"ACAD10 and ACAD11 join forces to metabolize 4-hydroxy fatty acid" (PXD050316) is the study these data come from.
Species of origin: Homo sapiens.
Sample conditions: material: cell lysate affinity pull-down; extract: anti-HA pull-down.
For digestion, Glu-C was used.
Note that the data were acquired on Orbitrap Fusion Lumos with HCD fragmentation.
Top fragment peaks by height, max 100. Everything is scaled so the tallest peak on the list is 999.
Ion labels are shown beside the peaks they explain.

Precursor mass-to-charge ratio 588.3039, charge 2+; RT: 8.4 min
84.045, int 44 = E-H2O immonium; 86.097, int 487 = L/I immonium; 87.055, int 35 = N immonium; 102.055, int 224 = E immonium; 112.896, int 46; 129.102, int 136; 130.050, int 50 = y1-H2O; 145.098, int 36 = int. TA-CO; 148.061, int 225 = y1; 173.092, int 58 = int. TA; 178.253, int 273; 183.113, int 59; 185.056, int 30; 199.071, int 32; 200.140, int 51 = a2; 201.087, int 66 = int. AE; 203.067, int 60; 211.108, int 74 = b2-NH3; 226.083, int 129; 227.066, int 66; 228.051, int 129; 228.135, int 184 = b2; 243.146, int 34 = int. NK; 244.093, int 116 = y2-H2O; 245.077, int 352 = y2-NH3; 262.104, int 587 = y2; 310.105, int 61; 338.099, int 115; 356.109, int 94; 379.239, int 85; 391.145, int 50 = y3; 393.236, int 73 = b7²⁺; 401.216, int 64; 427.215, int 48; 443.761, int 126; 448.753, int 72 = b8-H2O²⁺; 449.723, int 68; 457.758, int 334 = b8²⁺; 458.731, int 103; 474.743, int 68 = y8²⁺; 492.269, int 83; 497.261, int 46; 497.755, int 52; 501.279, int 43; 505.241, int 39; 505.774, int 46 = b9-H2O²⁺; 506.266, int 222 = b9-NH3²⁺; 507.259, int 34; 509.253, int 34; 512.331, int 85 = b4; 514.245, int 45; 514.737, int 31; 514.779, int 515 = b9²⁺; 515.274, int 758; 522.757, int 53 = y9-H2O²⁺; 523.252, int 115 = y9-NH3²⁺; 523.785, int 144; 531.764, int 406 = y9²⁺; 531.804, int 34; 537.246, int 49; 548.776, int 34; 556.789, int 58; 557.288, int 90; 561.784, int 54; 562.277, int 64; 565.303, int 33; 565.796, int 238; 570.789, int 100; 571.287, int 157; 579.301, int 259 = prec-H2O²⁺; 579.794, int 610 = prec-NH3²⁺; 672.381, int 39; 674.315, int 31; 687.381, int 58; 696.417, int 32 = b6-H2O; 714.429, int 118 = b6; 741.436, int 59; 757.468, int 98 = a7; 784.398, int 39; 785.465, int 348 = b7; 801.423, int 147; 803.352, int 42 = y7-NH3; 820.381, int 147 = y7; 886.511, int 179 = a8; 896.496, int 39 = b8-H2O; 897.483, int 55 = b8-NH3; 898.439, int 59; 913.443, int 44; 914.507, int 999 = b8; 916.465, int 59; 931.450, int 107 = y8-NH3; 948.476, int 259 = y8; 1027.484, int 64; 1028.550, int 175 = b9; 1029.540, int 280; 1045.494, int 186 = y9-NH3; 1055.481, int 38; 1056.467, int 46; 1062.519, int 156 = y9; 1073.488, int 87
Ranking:
1) INKRTTAENE: confident
Modified residues: none
Formula: C47H82N16O19
Calculated monoisotopic mass: 1174.5942 Da
Precursor mass error: -0.8 ppm
Matched intensity: 63%
Cleavages seen: 8 of 9
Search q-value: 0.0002
Precursor neutral mass: 1174.593 Da